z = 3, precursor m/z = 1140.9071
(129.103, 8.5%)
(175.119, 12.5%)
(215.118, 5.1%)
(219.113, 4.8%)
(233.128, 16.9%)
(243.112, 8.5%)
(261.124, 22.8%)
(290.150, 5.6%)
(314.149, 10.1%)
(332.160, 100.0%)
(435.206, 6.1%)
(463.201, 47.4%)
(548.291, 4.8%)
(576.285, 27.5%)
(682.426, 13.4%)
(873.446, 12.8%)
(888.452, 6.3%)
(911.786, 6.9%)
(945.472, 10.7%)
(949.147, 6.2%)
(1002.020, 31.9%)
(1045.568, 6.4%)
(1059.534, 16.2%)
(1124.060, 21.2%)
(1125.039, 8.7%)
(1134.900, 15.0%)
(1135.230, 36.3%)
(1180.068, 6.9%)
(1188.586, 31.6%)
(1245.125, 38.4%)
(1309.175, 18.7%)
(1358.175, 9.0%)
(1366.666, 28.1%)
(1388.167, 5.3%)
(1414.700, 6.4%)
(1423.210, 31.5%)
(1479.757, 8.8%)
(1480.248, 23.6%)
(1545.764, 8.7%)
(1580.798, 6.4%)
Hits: {"[Acetyl]-AFAMIIDKLEEDINSSMTNSTAASRPPVTLR": "fairly confident, 90%"}
Theoretical neutral mass: 3419.7065 Da; Explained intensity: 90%; Measured neutral mass: 3419.699 Da; Order not fixed by the main ion series: A1-F2, S15-R25, P26-L30
Fragment annotation:
m/z 175.119: y1
m/z 219.113: internal FA
m/z 233.128: a2
m/z 243.112: b2-18
m/z 261.124: b2
m/z 314.149: b3-18
m/z 332.160: b3
m/z 435.206: a4
m/z 463.201: b4
m/z 548.291: a5
m/z 576.285: b5
m/z 682.426: y6
m/z 888.452: y17^2
m/z 945.472: y18^2
m/z 1002.020: y19^2
m/z 1045.568: b9
m/z 1059.534: y20^2
m/z 1124.060: y21^2
m/z 1134.900: precursor-18^3
m/z 1135.230: precursor-17^3
m/z 1180.068: y22-17^2
m/z 1188.586: y22^2
m/z 1245.125: y23^2
m/z 1309.175: y24^2
m/z 1358.175: y25-17^2
m/z 1366.666: y25^2
m/z 1414.700: y26-17^2
m/z 1423.210: y26^2
m/z 1479.757: y27^2
m/z 1480.248: y27^2 M+1
m/z 1580.798: y29^2

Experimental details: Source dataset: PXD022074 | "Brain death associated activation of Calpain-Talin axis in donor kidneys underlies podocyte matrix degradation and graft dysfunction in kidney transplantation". In terms of species, the sample is from Homo sapiens. Enzymatic digestion was performed using trypsin. Measured on Q Exactive HF.